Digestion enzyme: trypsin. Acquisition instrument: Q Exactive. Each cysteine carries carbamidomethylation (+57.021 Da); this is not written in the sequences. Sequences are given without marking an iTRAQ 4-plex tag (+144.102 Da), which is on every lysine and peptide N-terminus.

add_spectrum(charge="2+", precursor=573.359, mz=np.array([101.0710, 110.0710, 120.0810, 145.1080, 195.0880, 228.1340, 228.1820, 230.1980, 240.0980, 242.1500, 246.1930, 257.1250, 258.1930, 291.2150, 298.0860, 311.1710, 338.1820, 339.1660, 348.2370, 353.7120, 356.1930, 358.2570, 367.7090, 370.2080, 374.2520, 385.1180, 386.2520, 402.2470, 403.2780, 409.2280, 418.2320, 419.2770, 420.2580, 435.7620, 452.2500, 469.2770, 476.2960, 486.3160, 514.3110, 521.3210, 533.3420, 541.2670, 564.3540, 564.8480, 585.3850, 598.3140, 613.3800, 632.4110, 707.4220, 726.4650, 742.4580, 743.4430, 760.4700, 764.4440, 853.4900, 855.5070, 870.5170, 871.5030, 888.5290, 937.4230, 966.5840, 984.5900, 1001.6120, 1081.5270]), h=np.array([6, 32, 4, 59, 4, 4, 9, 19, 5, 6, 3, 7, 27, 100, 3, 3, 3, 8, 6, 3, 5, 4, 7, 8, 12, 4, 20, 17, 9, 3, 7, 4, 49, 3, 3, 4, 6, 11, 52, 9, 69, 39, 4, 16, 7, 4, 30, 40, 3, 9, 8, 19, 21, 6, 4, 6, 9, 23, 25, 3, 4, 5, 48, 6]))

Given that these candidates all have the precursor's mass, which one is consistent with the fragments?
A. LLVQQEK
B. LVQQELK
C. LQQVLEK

The peptide is LQQVLEK (C). b and y ions matched: 6 for A, 6 for B and 12 for C.

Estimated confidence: secure, 99%
Peak assignments: 291.2150 = y1, 533.3420 = y3, 145.1080 = intact tag, 514.3110 = b3, 420.2580 = y2, 632.4110 = y4, 613.3800 = b4, 258.1930 = b1, 888.5290 = y6, 871.5030 = y6-NH3, 760.4700 = y5, 386.2520 = b2, 743.4430 = y5-NH3, 230.1980 = a1, 402.2470 = y2-H2O, 564.8480 = prec-NH3(2+), 486.3160 = a3, 870.5170 = y6-H2O, 726.4650 = b5, 742.4580 = y5-H2O, 585.3850 = a4, 257.1250 = internal-QQ, 101.0710 = imm. Q, 855.5070 = b6, 356.1930 = internal-QQV, 358.2570 = a2, 469.2770 = internal-QQVL, 564.3540 = prec-H2O(2+), 228.1340 = internal-QV, 435.7620 = y6-H2O(2+)